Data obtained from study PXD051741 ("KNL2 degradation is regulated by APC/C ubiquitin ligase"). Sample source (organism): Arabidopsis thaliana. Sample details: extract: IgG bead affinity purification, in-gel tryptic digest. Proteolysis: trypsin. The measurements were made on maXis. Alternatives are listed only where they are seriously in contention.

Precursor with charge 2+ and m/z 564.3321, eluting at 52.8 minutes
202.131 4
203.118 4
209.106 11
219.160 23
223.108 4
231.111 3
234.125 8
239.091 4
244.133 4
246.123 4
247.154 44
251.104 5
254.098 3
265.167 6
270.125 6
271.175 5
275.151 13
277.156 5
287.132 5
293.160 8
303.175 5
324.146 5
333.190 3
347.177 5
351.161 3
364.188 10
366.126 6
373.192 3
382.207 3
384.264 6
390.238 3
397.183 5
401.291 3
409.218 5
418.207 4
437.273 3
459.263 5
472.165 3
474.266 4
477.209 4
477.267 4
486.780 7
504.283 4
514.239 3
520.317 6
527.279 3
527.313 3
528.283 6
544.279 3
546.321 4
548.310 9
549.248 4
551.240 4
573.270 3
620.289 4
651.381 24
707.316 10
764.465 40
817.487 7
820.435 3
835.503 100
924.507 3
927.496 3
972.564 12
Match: IYLSPHAAKK
ID confidence: good, 85%
Other candidates: anything else (speculative, 15%)
Intensity explained: 8%; Cleavages seen: 3 of 9
Ions assigned:
ion	m/z
b2+	277.156
b3+	390.238
b4-H2O+	459.263
b4+	477.267
y6+	651.381